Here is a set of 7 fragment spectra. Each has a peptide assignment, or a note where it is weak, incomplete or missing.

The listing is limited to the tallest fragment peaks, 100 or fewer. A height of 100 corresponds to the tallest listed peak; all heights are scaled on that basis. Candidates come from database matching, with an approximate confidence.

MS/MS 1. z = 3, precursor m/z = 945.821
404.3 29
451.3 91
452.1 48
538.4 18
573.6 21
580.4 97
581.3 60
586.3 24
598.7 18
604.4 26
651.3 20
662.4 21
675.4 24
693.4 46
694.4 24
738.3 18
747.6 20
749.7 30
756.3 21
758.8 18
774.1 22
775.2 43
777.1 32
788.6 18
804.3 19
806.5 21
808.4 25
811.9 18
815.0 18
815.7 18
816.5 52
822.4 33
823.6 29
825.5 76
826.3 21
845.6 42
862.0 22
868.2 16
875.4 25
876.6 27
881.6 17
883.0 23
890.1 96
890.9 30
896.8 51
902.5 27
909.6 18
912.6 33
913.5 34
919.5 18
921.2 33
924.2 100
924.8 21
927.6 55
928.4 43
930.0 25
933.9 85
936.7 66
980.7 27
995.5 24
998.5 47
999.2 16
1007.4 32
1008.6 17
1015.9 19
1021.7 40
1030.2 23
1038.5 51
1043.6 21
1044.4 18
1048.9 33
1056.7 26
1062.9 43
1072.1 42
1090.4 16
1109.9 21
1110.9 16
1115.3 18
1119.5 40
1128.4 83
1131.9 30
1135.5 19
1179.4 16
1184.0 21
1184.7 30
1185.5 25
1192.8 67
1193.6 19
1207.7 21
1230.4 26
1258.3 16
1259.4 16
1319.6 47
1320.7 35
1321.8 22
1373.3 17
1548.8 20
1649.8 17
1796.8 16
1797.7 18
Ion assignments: 451.3 [y1 +K(tmtpro)] | 580.4 [y2 +E] | 693.4 [y3 +L] | 822.4 [y4 +E] | 1038.5 [y6 +SE] | 1185.5 [y7 +F] | 758.8 [y10++ +DNT] | 815.0 [y11++ +L] | 980.7 [y14++ +DDT] | 404.3 [b1 +(tmtpro)-V] | 604.4 [b3 +SI] | 675.4 [b4 +A] | 875.4 [b6 +AE] | 1319.6 [b10] | 1548.8 [b12 +DN] | 775.2 [b12++] | 1649.8 [b13 +T] | 825.5 [b13++] | 1796.8 [b14 +F] | 1007.4 [b16++ +SE] | 1128.4 [b18++ +EL] | 1192.8 [b19++ +E] | 586.3 [b3-H2O] | 651.3 [b10-H2O++] | 816.5 [b13-H2O++] | 890.1 [b14-H2O++] | 694.4 [y3 isotope] | 1320.7 [b10 isotope] | 1797.7 [b14 isotope]
Proposed peptide: (tmtpro)-VSIAAEDDTLDNTFSEELEK(tmtpro) isolated at M+1
Chance of being right: 0.98

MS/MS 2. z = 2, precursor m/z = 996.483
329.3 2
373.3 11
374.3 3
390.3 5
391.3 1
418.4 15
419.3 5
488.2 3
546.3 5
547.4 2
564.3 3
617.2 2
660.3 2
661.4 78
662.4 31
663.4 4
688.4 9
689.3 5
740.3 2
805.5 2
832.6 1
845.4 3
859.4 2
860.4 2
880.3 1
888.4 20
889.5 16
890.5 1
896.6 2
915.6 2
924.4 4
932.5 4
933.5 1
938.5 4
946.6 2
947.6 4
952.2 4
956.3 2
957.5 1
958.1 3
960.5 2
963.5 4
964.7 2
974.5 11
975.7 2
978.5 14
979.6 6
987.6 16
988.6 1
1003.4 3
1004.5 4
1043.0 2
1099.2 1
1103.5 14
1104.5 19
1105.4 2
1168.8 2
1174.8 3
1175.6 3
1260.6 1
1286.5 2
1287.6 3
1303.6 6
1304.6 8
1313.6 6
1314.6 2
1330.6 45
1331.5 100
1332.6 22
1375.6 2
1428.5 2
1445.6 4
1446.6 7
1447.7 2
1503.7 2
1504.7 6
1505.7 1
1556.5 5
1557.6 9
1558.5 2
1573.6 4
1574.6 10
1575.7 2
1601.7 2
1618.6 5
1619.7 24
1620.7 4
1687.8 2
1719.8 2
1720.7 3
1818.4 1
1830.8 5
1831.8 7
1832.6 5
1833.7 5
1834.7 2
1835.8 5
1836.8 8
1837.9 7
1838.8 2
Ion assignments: 373.3 [y3 +TPR] | 488.2 [y4 +D] | 688.4 [y6 +AE] | 888.4 [y8 +AE] | 1003.4 [y9 +D] | 1330.6 [y12 +PTE] | 1445.6 [y13 +D] | 1573.6 [y14 +Q] | 418.4 [b1 +(tmtpro)-I] | 546.3 [b2 +Q] | 661.4 [b3 +D] | 859.4 [b5 +PT] | 1103.5 [b7 +ED] | 1303.6 [b9 +AE] | 1503.7 [b11 +AE] | 1618.6 [b12 +D] | 1719.8 [b13 +T] | 1313.6 [y12-NH3] | 390.3 [a1] | 374.3 [y3 isotope] | 419.3 [b1 isotope] | 547.4 [b2 isotope] | 662.4 [b3 isotope] | 689.3 [y6 isotope] | 1314.6 [y12-NH3 isotope]
Proposed peptide: (tmtpro)-IQDPTEDAEAEDTPR isolated at M+1
Chance of being right: 0.99

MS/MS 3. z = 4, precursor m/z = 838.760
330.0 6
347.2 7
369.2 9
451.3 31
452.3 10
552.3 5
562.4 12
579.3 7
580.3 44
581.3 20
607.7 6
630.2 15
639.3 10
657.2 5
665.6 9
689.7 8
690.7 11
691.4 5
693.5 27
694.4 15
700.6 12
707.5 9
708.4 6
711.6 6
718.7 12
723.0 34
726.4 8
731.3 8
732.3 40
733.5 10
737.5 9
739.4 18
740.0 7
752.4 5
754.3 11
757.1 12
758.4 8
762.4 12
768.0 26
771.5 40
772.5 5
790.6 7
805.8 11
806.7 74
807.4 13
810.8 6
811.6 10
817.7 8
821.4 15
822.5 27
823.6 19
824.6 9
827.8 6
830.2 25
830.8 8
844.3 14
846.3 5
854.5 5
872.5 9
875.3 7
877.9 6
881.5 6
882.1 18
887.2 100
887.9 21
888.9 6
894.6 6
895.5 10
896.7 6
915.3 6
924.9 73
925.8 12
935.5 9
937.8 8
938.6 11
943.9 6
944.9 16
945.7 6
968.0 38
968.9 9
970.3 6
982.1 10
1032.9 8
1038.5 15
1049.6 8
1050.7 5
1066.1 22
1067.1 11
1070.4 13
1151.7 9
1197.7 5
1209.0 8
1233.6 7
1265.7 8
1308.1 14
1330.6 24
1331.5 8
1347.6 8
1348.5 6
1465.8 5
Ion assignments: 451.3 [y1 +K(tmtpro)] | 580.3 [y2 +E] | 693.5 [y3 +I] | 347.2 [y3++] | 822.5 [y4 +E] | 935.5 [y5 +L] | 1197.7 [y7 +FD] | 944.9 [y14++] | 1308.1 [y18++] | 872.5 [y18+++] | 737.5 [b1 +(tmtpro)-K(tmtpro)] | 369.2 [b1++] | 1049.6 [b11++] | 1151.7 [b13++ +GF] | 768.0 [b13+++] | 1209.0 [b14++ +D] | 1265.7 [b15++ +L] | 887.2 [b16+++ +E] | 924.9 [b17+++ +I] | 968.0 [b18+++ +E] | 562.4 [y2-H2O] | 806.7 [a2] | 452.3 [y1 isotope] | 581.3 [y2 isotope] | 694.4 [y3 isotope]
Proposed peptide: (tmtpro)-K(tmtpro)PPVK(tmtpro)PPTEPIGFDLEIEK(tmtpro) isolated at M+1
Chance of being right: 0.99

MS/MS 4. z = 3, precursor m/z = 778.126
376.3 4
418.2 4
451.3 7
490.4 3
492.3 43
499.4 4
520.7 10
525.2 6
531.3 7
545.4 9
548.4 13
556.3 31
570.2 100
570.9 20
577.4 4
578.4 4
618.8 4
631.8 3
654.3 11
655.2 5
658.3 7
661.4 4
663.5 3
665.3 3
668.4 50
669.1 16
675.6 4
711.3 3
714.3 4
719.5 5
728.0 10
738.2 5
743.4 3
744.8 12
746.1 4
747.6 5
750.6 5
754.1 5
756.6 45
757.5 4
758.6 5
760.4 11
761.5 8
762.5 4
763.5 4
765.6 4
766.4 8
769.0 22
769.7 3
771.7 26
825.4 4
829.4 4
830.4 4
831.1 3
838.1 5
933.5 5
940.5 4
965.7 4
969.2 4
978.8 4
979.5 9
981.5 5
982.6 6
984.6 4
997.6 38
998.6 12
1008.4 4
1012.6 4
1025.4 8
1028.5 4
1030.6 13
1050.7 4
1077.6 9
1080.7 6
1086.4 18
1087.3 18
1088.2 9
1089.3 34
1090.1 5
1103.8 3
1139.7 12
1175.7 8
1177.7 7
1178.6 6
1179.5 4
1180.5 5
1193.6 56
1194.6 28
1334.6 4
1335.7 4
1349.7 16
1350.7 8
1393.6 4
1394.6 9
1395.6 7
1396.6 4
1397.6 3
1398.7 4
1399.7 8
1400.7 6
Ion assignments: 545.4 [y7] | 658.3 [y8 +I] | 997.6 [y11 +P(ox)LI] | 499.4 [y11++] | 1193.6 [y13 +PV] | 1349.7 [y15 +GV] | 675.6 [y15++] | 492.3 [b3++ +(tmtpro)-MK(tmtpro)D] | 520.7 [b4++ +G] | 1139.7 [b5 +V] | 570.2 [b5++] | 1335.7 [b7 +PV] | 668.4 [b7++] | 998.6 [y11 isotope] | 1194.6 [y13 isotope] | 1350.7 [y15 isotope]
Proposed peptide: (tmtpro)-MK(tmtpro)DGVPVP(ox)LIIAAGGGGR
Chance of being right: 0.75

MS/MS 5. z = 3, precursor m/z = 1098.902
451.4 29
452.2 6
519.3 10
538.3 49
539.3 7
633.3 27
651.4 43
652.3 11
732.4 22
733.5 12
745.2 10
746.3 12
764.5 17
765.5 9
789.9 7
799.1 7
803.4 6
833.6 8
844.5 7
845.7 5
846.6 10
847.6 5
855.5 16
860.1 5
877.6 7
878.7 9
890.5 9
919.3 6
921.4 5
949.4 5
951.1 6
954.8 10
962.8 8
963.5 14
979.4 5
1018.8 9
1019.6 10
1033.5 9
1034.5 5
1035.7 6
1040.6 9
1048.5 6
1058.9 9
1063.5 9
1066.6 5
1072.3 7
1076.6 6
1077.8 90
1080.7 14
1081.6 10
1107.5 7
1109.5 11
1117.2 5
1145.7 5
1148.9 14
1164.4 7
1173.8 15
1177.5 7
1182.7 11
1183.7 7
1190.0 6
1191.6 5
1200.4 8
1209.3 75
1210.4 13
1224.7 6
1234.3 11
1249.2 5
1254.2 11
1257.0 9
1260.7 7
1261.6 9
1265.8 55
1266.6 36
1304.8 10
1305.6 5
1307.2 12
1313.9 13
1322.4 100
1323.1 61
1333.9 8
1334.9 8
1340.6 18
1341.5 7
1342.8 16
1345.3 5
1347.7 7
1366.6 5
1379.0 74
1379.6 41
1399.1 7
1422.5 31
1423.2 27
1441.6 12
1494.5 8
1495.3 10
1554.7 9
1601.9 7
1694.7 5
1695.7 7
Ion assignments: 451.4 [y1 +K(tmtpro)] | 538.3 [y2 +S] | 651.4 [y3 +I] | 764.5 [y4 +I] | 877.6 [y5 +L] | 1077.8 [y7 +EA] | 1224.7 [y8 +M(ox)] | 519.3 [b2 +(tmtpro)-TL] | 844.5 [b5 +PEV] | 1694.7 [b12] | 1035.7 [b15++ +DFL] | 1173.8 [b17++ +M(ox)E] | 1209.3 [b18++ +A] | 1265.8 [b19++ +L] | 1322.4 [b20++ +I] | 1379.0 [b21++ +I] | 1422.5 [b22++ +S] | 1191.6 [b8-H2O] | 452.2 [y1 isotope] | 652.3 [y3 isotope] | 765.5 [y4 isotope] | 1695.7 [b12 isotope]
Proposed peptide: (tmtpro)-TLPEVC(mmts)SEQDELDFLM(ox)EALIISK(tmtpro) isolated at M+1
Chance of being right: 0.99

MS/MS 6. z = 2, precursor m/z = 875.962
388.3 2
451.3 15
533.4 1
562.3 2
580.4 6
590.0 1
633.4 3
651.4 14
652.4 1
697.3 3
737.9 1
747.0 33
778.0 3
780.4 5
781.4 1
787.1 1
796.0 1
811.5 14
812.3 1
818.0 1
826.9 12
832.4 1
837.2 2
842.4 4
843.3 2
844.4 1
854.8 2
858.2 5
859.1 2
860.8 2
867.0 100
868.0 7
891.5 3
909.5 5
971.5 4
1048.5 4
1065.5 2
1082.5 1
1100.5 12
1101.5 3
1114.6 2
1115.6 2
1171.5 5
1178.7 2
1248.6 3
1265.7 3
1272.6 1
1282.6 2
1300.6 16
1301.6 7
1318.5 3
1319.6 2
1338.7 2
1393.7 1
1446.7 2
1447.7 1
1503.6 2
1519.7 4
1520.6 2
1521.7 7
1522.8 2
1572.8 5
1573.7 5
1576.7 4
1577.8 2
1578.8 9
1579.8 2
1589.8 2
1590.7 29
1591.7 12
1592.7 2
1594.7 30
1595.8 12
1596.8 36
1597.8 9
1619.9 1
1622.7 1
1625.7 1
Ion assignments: 451.3 [y1 +K(tmtpro)] | 580.4 [y2 +E] | 651.4 [y3 +A] | 780.4 [y4 +E] | 909.5 [y5 +E] | 1065.5 [y6 +R] | 1265.7 [y8 +SL] | 697.3 [y9++ +Q] | 747.0 [y10++ +V] | 811.5 [y11++ +E] | 842.4 [b7] | 971.5 [b8 +E] | 1100.5 [b9 +E] | 1171.5 [b10 +A] | 1300.6 [b11 +E] | 891.5 [y5-H2O] | 1048.5 [y6-NH3] | 1248.6 [y8-NH3] | 867.0 [precursor-H2O++] | 652.4 [y3 isotope] | 781.4 [y4 isotope] | 843.3 [b7 isotope] | 1101.5 [b9 isotope] | 1301.6 [b11 isotope]
Proposed peptide: EEVQSLREEAEK(tmtpro)
Chance of being right: 0.99

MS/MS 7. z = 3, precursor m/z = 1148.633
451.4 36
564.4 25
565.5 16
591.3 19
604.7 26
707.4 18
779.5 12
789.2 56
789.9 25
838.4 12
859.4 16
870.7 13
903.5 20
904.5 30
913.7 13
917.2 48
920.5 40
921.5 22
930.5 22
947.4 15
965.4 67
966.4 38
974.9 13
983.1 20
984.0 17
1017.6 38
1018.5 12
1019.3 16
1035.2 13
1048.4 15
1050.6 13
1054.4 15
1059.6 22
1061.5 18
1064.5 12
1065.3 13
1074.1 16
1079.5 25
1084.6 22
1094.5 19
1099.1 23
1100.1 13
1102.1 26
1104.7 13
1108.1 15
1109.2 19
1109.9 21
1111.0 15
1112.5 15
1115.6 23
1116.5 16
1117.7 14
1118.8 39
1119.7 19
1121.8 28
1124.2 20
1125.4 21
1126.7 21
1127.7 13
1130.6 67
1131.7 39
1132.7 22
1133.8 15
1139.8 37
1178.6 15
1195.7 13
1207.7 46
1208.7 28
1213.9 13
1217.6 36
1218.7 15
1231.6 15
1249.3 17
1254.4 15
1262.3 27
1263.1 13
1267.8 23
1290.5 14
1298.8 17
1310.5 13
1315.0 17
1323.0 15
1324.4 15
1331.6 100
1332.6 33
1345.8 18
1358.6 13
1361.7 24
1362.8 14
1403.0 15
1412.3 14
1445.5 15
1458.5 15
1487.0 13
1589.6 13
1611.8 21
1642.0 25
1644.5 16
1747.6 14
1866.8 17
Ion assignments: 451.4 [y1 +K(tmtpro)] | 920.5 [y6] | 1118.8 [y18++] | 1231.6 [y20++ +II] | 1094.5 [b4] | 1207.7 [b5 +I] | 1361.7 [b7 +PG] | 859.4 [b10++ +NLE] | 917.2 [b11++ +D] | 965.4 [b12++ +P] | 1262.3 [b17++] | 1310.5 [b18++ +P] | 1403.0 [b20++ +AL] | 903.5 [y6-NH3] | 921.5 [y6 isotope] | 1208.7 [b5 isotope] | 1362.8 [b7 isotope]
Proposed peptide: (tmtpro)-DK(tmtpro)EIIPGNLEDPSEFETPALSTK(tmtpro) isolated at M+1
Chance of being right: 0.99

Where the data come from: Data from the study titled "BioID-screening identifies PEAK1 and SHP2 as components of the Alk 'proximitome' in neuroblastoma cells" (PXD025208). The sample was prepared from Homo sapiens. The study used BioID proximity labelling to identify proteins near the receptor tyrosine kinase ALK in neuroblastoma cells. Cells expressing inducible ALK-BirA* fusions were stimulated with ALKAL ligands with or without the ALK inhibitor lorlatinib. Biotinylated proteins were pulled down and quantified by TMT multiplexing. Experimental condition: strain: neuroblastoma cell line expressing inducible ALK-BirA*; material: cells; extract: streptavidin pull-down of biotinylated proteins. For digestion, trypsin was used. Recorded with CID fragmentation (instrument: Orbitrap Fusion Lumos). Fragment m/z values are accurate only to about 0.5.